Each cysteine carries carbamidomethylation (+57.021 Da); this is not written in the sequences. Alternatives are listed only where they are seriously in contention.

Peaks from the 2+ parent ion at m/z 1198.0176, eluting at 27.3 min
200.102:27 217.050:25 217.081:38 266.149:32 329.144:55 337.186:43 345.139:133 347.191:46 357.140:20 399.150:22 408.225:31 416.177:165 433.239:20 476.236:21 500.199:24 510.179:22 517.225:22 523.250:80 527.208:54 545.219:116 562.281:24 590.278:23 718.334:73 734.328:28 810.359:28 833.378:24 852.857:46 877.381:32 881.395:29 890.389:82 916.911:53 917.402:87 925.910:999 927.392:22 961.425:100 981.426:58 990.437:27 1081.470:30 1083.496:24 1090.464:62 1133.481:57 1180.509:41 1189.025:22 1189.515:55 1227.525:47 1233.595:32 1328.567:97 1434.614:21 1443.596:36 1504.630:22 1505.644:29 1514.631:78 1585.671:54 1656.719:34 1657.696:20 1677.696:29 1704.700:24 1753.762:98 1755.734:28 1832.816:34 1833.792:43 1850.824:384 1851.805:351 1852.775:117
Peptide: SEQAEPPAAADTHEAGDQNEAEK 99%
Modified residues: none; Chemical formula: C96H147N29O43; Theoretical neutral mass: 2394.0208 Da; Explained intensity: 79%; Cleavages seen: 18 of 22; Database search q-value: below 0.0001; Neutral mass: 2394.021 Da; Order not fixed by the main ion series: S1-E2, G16-D17, A21-K23
Fragment assignments: y18(2+) = 925.91, y18 = 1850.82, b4 = 416.18, b3 = 345.14, b5 = 545.22, y9 = 961.43, y17 = 1753.76, y12 = 1328.57, y18-NH3(2+) = 917.40, y8 = 890.39, int(PPAAAD) = 523.25, y14 = 1514.63, y6 = 718.33, y10 = 1090.46, y19-H2O(2+) = 981.43, p-NH3(2+) = 1189.52, int(EQA) = 329.14, y15 = 1585.67, b5-H2O = 527.21, y18-H2O(2+) = 916.91, y11 = 1227.53, y3 = 347.19, int(PPAA) = 337.19, y18-NH3 = 1833.79, b2 = 217.08, y13 = 1443.60, y18-H2O = 1832.82, y16 = 1656.72, y17(2+) = 877.38, int(PPA) = 266.15, int(PPAAA) = 408.23, y21-NH3(2+) = 1081.47, b9 = 881.40, b15 = 1505.64, b17 = 1677.70, b8 = 810.36, int(QA) = 200.10, y19(2+) = 990.44, y5 = 590.28, a5 = 517.23, p-H2O(2+) = 1189.03, b4-NH3 = 399.15, b14 = 1434.61, y4 = 476.24

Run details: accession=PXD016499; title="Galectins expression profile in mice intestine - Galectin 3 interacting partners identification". Sample from Mus musculus. Conditions of this sample: strain: C57BL/6; material: jejunum enterocytes. The peptides come from proteins digested with trypsin. Fragmentation used: HCD.